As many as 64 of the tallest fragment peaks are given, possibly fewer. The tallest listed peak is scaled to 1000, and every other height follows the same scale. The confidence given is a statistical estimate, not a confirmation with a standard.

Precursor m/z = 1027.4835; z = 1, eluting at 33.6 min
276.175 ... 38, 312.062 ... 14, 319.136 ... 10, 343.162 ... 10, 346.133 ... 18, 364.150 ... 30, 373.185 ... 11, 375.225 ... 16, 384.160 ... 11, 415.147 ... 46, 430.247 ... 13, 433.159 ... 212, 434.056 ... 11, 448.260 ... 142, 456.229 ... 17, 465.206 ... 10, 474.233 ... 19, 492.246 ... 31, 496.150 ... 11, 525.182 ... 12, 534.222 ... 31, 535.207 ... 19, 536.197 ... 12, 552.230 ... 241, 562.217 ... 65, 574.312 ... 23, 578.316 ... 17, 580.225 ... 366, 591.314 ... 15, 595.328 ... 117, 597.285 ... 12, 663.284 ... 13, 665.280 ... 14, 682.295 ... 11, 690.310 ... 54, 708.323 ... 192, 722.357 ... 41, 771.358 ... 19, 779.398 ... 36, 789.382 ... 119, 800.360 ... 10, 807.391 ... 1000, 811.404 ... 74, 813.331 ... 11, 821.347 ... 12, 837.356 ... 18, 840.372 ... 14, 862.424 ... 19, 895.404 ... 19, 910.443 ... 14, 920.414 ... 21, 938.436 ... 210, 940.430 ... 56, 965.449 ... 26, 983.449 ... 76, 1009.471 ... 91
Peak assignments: int(FK) = 276.18; int(TDF) = 364.15; b(4)-H2O = 415.15; y(4)-H2O = 430.25; b(4) = 433.16; y(4) = 448.26; int(TDFK) = 492.25; a(5) = 552.23; b(5)-H2O = 562.22; b(5) = 580.23; y(5) = 595.33; b(6)-H2O = 690.31; b(6) = 708.32; a(7) = 779.40; b(7)-H2O = 789.38; b(7) = 807.39; y(7) = 811.40; a(8) = 910.44; b(8)-H2O = 920.41; b(8) = 938.44; p-H2O = 1009.47
Interpretation: SETDFKVMA (0.99)
Chemical formula: C44H70N10O16S
Error: +6.8 ppm
Explained intensity: 83%
Bond coverage: 6 of 8
Organism: Homo sapiens
Measured neutral mass: 1026.476 Da
Residues whose order the peaks leave open: S1-E2, T3-D4

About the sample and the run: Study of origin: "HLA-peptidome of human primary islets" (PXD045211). The sample under study is from Homo sapiens. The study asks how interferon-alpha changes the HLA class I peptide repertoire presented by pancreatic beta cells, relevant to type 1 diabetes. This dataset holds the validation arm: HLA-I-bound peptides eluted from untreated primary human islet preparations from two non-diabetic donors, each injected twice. The sample: material: pancreatic islets; clinical group: non-diabetic donor; treatment: none (untreated); extract: HLA class I-bound peptides (W6/32 immunoprecipitation). No protease was added before measurement. The spectra were recorded on timsTOF SCP.